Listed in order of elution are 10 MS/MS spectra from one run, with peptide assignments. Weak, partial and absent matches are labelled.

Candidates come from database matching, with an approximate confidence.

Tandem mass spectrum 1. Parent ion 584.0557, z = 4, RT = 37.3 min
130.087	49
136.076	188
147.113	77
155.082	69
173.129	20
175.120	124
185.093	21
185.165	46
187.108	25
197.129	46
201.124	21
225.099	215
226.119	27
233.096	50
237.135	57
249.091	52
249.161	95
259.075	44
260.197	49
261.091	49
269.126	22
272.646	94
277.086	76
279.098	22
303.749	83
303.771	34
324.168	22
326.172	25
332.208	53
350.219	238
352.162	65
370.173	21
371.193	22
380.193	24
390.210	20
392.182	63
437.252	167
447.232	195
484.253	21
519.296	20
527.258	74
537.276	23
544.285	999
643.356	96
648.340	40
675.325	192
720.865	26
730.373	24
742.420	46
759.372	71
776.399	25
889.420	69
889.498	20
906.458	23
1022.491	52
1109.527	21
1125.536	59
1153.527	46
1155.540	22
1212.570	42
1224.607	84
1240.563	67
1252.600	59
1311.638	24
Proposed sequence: IVHSPEAGTRPPESMVVPGNTR as its M+2 isotope, highly likely, 90%
Modified residues: none | Molecular formula: C99H163N31O32S | Calculated mass: 2330.1801 Da | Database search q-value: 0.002 | Protein's organism: Equus caballus
Peak identities: 175.12 y1+, 390.21 y3+, 447.23 y4+, 544.29 y5+, 272.65 y5++, 643.36 y6+, 742.42 y7+, 350.22 b3+, 437.25 b4+, 527.26 y5-NH3+, 332.21 b3-H2O+, 720.87 b14-H2O++, 185.17 a2+, 155.08 internal-PG, 185.09 internal-SP, 197.13 internal-VP, 225.10 internal-HS, 237.14 internal-VH, 269.13 internal-PGN, 324.17 internal-VHS, 370.17 internal-PGNT

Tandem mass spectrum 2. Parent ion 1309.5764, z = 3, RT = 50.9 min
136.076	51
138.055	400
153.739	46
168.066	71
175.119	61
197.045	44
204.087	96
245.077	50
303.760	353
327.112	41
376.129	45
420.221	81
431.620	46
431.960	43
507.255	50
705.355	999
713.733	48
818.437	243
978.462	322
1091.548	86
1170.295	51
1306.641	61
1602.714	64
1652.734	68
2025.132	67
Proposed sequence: VYDESIQLDHEGTNPC[Carbamidomethyl]SVNN[Deamidated]GEC[Carbamidomethyl]SQLC[Carbamidomethyl]LPTSGSTR as its M+1 isotope, about even, 50%; VYDESIQLDHEGTN[Deamidated]PC[Carbamidomethyl]SVNNGEC[Carbamidomethyl]SQLC[Carbamidomethyl]LPTSGSTR as its M+1 isotope, less likely, 20%; VYDESIQLDHEGTNPC[Carbamidomethyl]SVNNGEC[Carbamidomethyl]SQLC[Carbamidomethyl]LPTSGSTR as its M+2 isotope, less likely, 5%; VYDESIQLDHEGTNPC[Carbamidomethyl]SVN[Deamidated]NGEC[Carbamidomethyl]SQLC[Carbamidomethyl]LPTSGSTR as its M+1 isotope, less likely, 5%
Protein's organism: Equus caballus
Peak identities for the first candidate: 175.12 y1+, 420.22 y4+, 507.26 y5+, 705.36 y7+, 818.44 y8+, 978.46 y9+, 1091.55 y10+, 1306.64 y12+, 1652.73 y15+, 245.08 internal-DE, 376.13 internal-C[Carbamidomethyl]SQ, 136.08 immonium Y

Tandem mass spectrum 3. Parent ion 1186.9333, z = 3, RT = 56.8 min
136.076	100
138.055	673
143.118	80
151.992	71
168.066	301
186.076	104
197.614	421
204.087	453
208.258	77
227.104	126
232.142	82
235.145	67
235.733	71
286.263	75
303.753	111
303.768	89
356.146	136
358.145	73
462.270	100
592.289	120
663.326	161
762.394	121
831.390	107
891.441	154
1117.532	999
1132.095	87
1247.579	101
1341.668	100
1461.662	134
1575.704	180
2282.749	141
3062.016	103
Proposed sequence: VYKAPEEPSIQVNAVGISVNSQEPEEVATC[Carbamidomethyl]VGR as its M+2 isotope, highly likely, 85%
Modified residues: carbamidomethylation on C30 | Molecular formula: C152H246N42O54S | Calculated mass: 3555.7515 Da | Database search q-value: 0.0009 | Protein's organism: Equus caballus
Peak identities: 232.14 y2+, 592.29 y5+, 663.33 y6+, 762.39 y7+, 891.44 y8+, 1117.53 y10+, 1461.66 y13+, 1575.70 y14+, 462.27 b4+, 235.15 a2+, 356.15 internal-PEE, 136.08 immonium Y

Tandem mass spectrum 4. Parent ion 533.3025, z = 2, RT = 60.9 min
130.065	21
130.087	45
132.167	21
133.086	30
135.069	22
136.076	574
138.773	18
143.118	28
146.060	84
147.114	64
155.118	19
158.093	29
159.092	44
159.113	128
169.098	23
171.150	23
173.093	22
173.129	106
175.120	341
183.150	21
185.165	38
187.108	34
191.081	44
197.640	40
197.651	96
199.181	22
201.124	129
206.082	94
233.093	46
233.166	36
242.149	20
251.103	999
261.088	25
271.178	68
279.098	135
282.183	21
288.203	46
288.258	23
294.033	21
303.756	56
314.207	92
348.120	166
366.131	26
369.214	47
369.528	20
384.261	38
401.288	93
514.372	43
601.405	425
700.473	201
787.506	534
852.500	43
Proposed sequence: DYSVSLLLR, almost certain, 99%
Modified residues: none | Molecular formula: C48H80N12O15 | Calculated mass: 1064.5866 Da | Mass error: +3.6 ppm | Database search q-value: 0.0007 | Protein's organism: Equus caballus
Peak identities: 175.12 y1+, 288.20 y2+, 401.29 y3+, 514.37 y4+, 601.41 y5+, 700.47 y6+, 787.51 y7+, 279.10 b2+, 366.13 b3+, 158.09 y1-NH3+, 271.18 y2-NH3+, 384.26 y3-NH3+, 261.09 b2-H2O+, 348.12 b3-H2O+, 251.10 a2+, 159.11 internal-SV-CO, 169.10 internal-SV-H2O, 173.13 internal-SL-CO, 187.11 internal-SV, 201.12 internal-SL, 314.21 internal-SLL, 136.08 immonium Y

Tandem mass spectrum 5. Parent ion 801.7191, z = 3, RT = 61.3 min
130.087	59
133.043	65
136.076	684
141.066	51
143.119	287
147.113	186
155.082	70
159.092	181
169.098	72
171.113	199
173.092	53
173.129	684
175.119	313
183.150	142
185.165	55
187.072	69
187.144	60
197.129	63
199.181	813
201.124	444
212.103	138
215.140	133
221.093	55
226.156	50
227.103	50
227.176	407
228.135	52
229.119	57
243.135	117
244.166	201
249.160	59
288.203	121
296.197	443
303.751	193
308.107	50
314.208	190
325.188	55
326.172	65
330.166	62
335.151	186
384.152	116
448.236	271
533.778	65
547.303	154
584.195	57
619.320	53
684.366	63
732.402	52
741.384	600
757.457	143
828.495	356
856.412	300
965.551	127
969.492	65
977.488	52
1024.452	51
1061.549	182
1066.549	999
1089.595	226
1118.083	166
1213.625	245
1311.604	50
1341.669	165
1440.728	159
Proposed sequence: LLSIEADDNGC[Carbamidomethyl]FPLDGHVLC[Carbamidomethyl]R as its M+2 isotope, highly likely, 95%
Modified residues: carbamidomethylation on C11 and carbamidomethylation on C20 | Molecular formula: C102H161N29O34S2 | Calculated mass: 2400.1202 Da | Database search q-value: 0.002 | Protein's organism: Equus caballus
Peak identities: 175.12 y1+, 335.15 y2+, 448.24 y3+, 547.30 y4+, 684.37 y5+, 741.38 y6+, 856.41 y7+, 969.49 y8+, 1066.55 y9+, 533.78 y9++, 1213.63 y10+, 227.18 b2+, 314.21 b3+, 296.20 b3-H2O+, 199.18 a2+, 173.13 internal-LS-CO, 187.07 internal-AD, 201.12 internal-LS, 215.14 internal-IE-CO, 229.12 internal-LD, 243.14 internal-IE, 308.11 internal-C[Carbamidomethyl]F, 326.17 internal-PLD, 330.17 internal-SIE, 619.32 internal-PLDGHV, 133.04 immonium C(cam)

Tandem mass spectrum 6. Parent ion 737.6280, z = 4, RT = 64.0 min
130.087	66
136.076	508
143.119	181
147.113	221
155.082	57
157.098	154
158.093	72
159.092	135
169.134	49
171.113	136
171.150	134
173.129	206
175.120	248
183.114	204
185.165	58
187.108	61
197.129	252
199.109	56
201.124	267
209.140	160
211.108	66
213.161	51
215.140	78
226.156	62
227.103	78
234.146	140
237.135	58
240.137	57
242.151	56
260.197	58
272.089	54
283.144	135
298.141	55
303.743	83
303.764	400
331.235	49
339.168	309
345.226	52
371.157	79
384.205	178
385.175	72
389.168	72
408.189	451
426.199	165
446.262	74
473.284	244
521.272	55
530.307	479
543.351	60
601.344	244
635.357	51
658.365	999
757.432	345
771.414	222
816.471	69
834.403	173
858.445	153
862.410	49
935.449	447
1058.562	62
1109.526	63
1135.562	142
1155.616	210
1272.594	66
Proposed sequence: VSDSISTQYPVVDHEFDAVVVGAGGAGLR as its M+2 isotope, highly likely, 90%
Modified residues: none | Molecular formula: C129H201N35O44 | Calculated mass: 2944.4567 Da | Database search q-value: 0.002 | Protein's organism: Equus caballus
Peak identities: 175.12 y1+, 345.23 y3+, 473.28 y5+, 530.31 y6+, 601.34 y7+, 658.37 y8+, 757.43 y9+, 187.11 b2+, 389.17 b4+, 158.09 y1-NH3+, 371.16 b4-H2O+, 1135.56 b21-H2O++, 242.15 internal-AGL, 136.08 immonium Y

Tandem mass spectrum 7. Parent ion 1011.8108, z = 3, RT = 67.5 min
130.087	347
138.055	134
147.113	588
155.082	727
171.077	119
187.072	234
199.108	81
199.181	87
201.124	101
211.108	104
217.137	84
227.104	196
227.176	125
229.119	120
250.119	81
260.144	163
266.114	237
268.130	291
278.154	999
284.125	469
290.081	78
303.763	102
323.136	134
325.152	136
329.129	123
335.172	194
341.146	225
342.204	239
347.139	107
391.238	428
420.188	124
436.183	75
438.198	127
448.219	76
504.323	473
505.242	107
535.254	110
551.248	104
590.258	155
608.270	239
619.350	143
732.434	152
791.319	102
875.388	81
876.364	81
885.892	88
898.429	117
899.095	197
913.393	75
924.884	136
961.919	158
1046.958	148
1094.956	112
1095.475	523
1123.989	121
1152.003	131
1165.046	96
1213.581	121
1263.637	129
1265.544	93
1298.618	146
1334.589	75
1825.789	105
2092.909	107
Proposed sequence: GPEGPP[Oxidation]GPP[Oxidation]GPP[Oxidation]GRPEMDEC[Carbamidomethyl]EILDIIMK, about even, 40%; GPEGPP[Oxidation]GPP[Oxidation]GPPGRPEM[Oxidation]DEC[Carbamidomethyl]EILDIIMK, less likely, 20%; GPEGPP[Oxidation]GPP[Oxidation]GPPGRP[Oxidation]EMDEC[Carbamidomethyl]EILDIIMK, less likely, 5%
Peak identities for the first candidate: 147.11 y1+, 278.15 y2+, 391.24 y3+, 504.32 y4+, 619.35 y5+, 732.43 y6+, 1263.64 y10+, 1165.05 y20++, 1213.58 y21++, 155.08 b2+, 284.13 b3+, 341.15 b4+, 438.20 b5+, 551.25 b6+, 608.27 b7+, 875.39 b10+, 1298.62 b14+, 885.89 b18++, 1094.96 b21++, 1265.54 b24++, 130.09 y1-NH3+, 260.14 y2-H2O+, 266.11 b3-H2O+, 323.14 b4-H2O+, 420.19 b5-H2O+, 590.26 b7-H2O+, 171.08 internal-P[Oxidation]G, 187.07 internal-EG, 199.11 internal-PE-CO, 199.18 internal-IL-CO, 201.12 internal-LD-CO, 211.11 internal-PP[Oxidation], 227.10 internal-PE, 227.18 internal-IL, 229.12 internal-LD, 268.13 internal-GPP[Oxidation], 290.08 internal-EC[Carbamidomethyl], 325.15 internal-GPP[Oxidation]G, 342.20 internal-ILD, 535.25 internal-PP[Oxidation]GPP[Oxidation]G

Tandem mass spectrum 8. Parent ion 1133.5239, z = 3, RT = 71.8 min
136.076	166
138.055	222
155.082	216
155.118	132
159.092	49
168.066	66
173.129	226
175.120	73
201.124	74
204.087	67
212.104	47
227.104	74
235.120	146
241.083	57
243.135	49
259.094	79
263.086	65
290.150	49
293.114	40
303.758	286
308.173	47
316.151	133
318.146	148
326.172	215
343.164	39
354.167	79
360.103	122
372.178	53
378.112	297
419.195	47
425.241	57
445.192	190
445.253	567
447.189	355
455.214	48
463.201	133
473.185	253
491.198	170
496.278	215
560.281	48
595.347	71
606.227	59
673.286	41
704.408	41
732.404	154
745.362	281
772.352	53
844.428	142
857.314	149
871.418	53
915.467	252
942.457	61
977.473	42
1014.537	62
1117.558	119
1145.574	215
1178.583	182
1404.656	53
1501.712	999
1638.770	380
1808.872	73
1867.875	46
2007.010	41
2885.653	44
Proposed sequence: C[Pyro-carbamidomethyl]FSIDNPGYEPEVVAVHPSGDMVAVGGADGNVR, more likely than not, 70%
Peak identities: 175.12 y1+, 445.25 y4+, 560.28 y5+, 745.36 y8+, 844.43 y9+, 915.47 y10+, 1014.54 y11+, 1145.57 y12+, 1404.66 y15+, 1501.71 y16+, 1638.77 y17+, 1808.87 y19+, 2007.01 y21+, 378.11 b3+, 491.20 b4+, 606.23 b5+, 360.10 b3-H2O+, 473.19 b4-H2O+, 857.31 b8-NH3+, 263.09 a2+, 463.20 a4+, 155.08 internal-PG, 173.13 internal-SI-CO, 201.12 internal-SI, 212.10 internal-NP, 227.10 internal-EP, 235.12 internal-HP, 293.11 internal-YE, 308.17 internal-AVH, 316.15 internal-SID, 318.15 internal-PGY, 326.17 internal-PEV, 343.16 internal-IDN, 425.24 internal-PEVV, 447.19 internal-PGYE, 455.21 internal-EPEV, 496.28 internal-PEVVA, 595.35 internal-PEVVAV, 673.29 internal-PGYEPE, 136.08 immonium Y

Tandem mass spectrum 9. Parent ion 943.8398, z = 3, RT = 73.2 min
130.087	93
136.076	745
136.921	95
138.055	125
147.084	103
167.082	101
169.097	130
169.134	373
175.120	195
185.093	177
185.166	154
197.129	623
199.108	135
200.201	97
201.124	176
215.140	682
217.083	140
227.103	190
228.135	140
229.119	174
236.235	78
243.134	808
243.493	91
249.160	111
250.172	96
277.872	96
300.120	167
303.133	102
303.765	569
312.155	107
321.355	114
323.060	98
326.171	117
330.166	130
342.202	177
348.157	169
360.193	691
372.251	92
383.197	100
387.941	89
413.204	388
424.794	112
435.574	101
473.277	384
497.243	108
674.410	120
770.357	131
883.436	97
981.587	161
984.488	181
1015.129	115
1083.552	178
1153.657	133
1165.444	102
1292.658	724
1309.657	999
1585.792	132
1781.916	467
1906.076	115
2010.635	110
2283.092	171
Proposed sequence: LEVLNYTTIPVYLPEVTIGAHQSDR as its M+1 isotope, highly likely, 90%
Modified residues: none | Molecular formula: C128H202N32O40 | Calculated mass: 2827.4756 Da | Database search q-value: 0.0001
Peak identities: 175.12 y1+, 770.36 y7+, 883.44 y8+, 984.49 y9+, 1083.55 y10+, 1309.66 y12+, 1585.79 y14+, 1781.92 y16+, 243.13 b2+, 342.20 b3+, 215.14 a2+, 312.16 internal-EVT-H2O, 326.17 internal-PEV, 330.17 internal-EVT, 360.19 internal-PVY, 473.28 internal-IPVY, 136.08 immonium Y

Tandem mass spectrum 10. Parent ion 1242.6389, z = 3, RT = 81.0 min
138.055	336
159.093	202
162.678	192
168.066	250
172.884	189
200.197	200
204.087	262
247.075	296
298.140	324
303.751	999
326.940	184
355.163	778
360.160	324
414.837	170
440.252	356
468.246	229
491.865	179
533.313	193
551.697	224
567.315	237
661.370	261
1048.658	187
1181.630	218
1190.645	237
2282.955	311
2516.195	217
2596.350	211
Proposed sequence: MDLAPAEGIVPPTDREMAQANVVESLSEIQMALAK as its M+1 isotope, about even, 55%
Peak identities: 533.31 y5+, 661.37 y6+, 1190.65 y11+, 247.08 b2+, 360.16 b3+

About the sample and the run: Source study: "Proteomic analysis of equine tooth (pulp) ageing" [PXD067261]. The biological material was derived from Equus caballus. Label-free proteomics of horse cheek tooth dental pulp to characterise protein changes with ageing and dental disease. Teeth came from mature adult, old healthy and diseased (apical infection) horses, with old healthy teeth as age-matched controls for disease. Digestion: trypsin. Mass spectrometer used: Q Exactive HF.